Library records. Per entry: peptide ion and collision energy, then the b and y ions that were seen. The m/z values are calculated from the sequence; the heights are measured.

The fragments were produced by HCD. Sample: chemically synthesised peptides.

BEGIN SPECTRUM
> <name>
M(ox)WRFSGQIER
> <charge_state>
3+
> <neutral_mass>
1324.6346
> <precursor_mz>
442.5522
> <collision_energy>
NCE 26
     peak_mz       Height          ion
--------------------------------------
     175.119          277           y1
     209.126           79         y3²⁺
     245.615           38         b3²⁺
     273.156           66         y4²⁺
     301.666            6         y5²⁺
     304.162          403           y2
     319.149           24         b4²⁺
     334.122           12           b2
     345.182           29         y6²⁺
     362.665           75         b5²⁺
     391.176           37         b6²⁺
     417.246          999           y3
     418.717           10         y7²⁺
     455.205           62         b7²⁺
     490.223           63           b3
     496.767          585         y8²⁺
     545.304          190           y4
     589.807          606         y9²⁺
     602.326          371           y5
     637.292           68           b4
     689.358          143           y6
     724.324           64           b5
     781.345          133           b6
     836.426           67           y7
     909.404          116           b7
END SPECTRUM

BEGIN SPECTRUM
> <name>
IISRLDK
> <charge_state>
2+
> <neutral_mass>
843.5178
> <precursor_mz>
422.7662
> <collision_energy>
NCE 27
     peak_mz       Height          ion
--------------------------------------
     147.113          108           y1
     227.175          113           b2
     262.140           25           y2
     309.682           12         y5²⁺
     349.713            3         b6²⁺
     366.224           92         y6²⁺
     375.224            5           y3
     470.309           17           b4
     531.325           19           y4
     583.393           15           b5
     618.357          999           y5
     698.420          180           b6
     731.441          459           y6
END SPECTRUM

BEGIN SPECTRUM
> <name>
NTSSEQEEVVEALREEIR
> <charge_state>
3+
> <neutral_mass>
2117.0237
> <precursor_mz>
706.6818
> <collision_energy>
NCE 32
     peak_mz       Height          ion
--------------------------------------
     175.119           63           y1
     216.098          183           b2
     288.203          117           y2
     557.814           31         y9²⁺
     607.349           84        y10²⁺
     671.870          133        y11²⁺
     736.391          207        y12²⁺
     800.420          282        y13²⁺
     864.942          236        y14²⁺
     908.458          455        y15²⁺
     951.974          999        y16²⁺
END SPECTRUM

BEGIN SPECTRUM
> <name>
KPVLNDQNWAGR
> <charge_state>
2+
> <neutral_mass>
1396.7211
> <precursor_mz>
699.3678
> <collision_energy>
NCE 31
     peak_mz       Height          ion
--------------------------------------
     175.119          195           y1
     226.155          152           b2
     232.140           99           y2
     303.178          107           y3
     325.223          200           b3
     438.307          167           b4
     489.257          117           y4
     537.260           36         y9²⁺
     552.350           38           b5
     586.794           26        y10²⁺
     603.300          123           y5
     635.320          544        y11²⁺
     667.377          110           b6
     731.358          450           y6
     846.385          289           y7
     909.479           39           b8
     960.428          683           y8
    1073.512          999           y9
    1095.558           29           b9
    1166.595           31          b10
    1172.581          505          y10
    1223.617           26          b11
    1269.633          879          y11
END SPECTRUM

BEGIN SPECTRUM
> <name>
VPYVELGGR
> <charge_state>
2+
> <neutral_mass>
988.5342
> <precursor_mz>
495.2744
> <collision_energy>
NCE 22
     peak_mz       Height          ion
--------------------------------------
     175.119            8           y1
     197.128          113           b2
     289.162           41           y3
     360.192           55           b3
     397.214           64         y7²⁺
     445.740          999         y8²⁺
     459.260           59           b4
     531.289          134           y5
     588.303           18           b5
     630.357          105           y6
     701.387           15           b6
     793.420          219           y7
     890.473           66           y8
END SPECTRUM